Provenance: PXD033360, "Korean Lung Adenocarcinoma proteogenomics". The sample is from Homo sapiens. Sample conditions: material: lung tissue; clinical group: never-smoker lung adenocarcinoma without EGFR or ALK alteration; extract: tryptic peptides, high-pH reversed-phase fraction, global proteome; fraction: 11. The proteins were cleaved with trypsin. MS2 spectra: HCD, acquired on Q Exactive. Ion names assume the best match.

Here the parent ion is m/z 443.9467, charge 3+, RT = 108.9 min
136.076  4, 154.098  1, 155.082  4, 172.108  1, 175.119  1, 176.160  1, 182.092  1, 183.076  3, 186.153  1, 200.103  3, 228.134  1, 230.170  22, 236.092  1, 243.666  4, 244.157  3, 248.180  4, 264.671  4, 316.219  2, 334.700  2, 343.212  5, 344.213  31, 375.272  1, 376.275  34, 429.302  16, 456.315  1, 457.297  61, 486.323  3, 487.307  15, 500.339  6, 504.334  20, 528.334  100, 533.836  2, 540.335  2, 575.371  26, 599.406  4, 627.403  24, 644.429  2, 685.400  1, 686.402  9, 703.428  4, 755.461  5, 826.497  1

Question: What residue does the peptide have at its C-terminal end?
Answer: Residue: lysine (K).

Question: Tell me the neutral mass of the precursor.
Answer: 1328.818 Da, the result of (m/z minus 1.00728) times 3.

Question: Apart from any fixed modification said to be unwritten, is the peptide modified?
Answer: Yes, as follows: a TMT 6/10/11-plex tag on the N-terminus and a TMT 6/10/11-plex tag on K8.

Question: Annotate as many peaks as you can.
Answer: [(376.275, "y1"), (504.334, "y2"), (575.371, "y3"), (703.428, "y4"), (344.213, "b1"), (457.297, "b2"), (528.334, "b3"), (627.403, "b4"), (755.461, "b5"), (826.497, "b6"), (486.323, "y2-H2O"), (487.307, "y2-NH3"), (244.157, "y2-NH3²⁺"), (686.402, "y4-NH3"), (316.219, "a1"), (429.302, "a2"), (500.339, "a3"), (599.406, "a4"), (172.108, "int QA-CO"), (200.103, "int QA"), (228.134, "int VQ"), (230.170, "intact tag")]

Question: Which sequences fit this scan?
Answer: (tmt)-NLAVQAQK(tmt) (0.99)

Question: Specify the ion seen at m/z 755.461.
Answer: m/z 755.461, ion b5, the first 5 residues (NLAVQ), charge 1+.

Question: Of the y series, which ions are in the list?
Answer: y1, y2, y3 and y4.

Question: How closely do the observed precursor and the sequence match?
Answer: m/z calculated: 443.9467. Resulting error: +0.1 ppm.